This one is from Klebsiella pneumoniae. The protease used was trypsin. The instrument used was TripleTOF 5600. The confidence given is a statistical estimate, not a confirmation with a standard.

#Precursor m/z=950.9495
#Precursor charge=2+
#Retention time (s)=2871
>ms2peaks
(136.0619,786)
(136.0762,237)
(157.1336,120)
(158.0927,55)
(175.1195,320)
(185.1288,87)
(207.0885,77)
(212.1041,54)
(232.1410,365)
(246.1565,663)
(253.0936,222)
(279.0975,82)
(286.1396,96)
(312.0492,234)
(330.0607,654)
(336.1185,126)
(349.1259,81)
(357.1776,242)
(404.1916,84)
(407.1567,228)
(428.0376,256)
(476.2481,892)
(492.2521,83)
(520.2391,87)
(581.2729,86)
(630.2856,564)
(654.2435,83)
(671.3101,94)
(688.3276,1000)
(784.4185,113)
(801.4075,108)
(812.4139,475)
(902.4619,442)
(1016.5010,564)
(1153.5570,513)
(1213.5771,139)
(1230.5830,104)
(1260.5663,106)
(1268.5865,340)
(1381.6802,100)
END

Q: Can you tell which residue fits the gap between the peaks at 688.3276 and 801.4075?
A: Gap of 113.0799 observed, consistent with residue mass 113.0841 for leucine or isoleucine (L/I).

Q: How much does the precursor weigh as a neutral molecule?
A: Evaluating 2 × (m/z − 1.00728) gives 1899.884 Da.

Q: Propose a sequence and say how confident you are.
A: AIGDYIDHNTLPDTEAR - high, 90%

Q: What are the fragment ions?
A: 136.0762 = imm Y; 157.1336 = a2; 158.0927 = y1-NH3; 175.1195 = y1; 185.1288 = b2; 246.1565 = y2; 253.0936 = int(DH); 279.0975 = int(DY); 286.1396 = int(IGD); 336.1185 = int(GDY); 357.1776 = b4; 476.2481 = y4; 520.2391 = b5; 688.3276 = y6; 801.4075 = y7; 902.4619 = y8; 1016.5010 = y9; 1153.5570 = y10; 1213.5771 = b11; 1268.5865 = y11; 1381.6802 = y12